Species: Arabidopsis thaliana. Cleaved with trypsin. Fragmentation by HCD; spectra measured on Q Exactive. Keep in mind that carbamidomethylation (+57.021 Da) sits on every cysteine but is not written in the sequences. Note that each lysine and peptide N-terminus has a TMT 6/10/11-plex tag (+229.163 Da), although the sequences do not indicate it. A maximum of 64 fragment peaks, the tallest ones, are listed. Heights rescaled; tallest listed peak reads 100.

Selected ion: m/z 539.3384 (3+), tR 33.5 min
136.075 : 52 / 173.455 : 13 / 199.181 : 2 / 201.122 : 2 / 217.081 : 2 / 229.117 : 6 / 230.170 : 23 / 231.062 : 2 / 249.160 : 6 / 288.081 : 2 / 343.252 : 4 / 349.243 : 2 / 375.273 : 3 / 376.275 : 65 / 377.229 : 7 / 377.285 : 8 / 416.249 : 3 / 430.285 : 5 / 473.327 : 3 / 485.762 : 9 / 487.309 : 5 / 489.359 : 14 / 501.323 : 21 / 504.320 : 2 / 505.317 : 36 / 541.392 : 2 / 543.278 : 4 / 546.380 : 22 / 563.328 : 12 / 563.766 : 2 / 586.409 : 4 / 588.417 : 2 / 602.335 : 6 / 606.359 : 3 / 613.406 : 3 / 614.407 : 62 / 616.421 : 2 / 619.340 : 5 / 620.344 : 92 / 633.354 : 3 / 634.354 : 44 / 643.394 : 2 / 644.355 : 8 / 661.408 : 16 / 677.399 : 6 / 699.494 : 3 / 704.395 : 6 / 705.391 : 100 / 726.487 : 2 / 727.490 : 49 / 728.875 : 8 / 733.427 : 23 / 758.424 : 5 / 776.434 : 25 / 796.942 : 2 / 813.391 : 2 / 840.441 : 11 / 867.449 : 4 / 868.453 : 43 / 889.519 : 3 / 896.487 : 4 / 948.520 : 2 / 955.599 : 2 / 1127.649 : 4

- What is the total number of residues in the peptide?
  11 residues.

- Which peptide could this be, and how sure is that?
  ISALLIDDGLK - near certain, 99%

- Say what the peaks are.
  intact tag at 230.170 | internal-DDG at 288.081 | b1 at 343.252 | y1 at 376.275 | b2 at 430.285 | a3 at 473.327 | y2 at 489.359 | b3 at 501.323 | y3 at 546.380 | a4 at 586.409 | b4 at 614.407 | y4-H2O at 643.394 | y4 at 661.408 | a5 at 699.494 | b5 at 727.490 | y5-H2O at 758.424 | y5 at 776.434 | y6 at 889.519 | b7 at 955.599 | b9 at 1127.649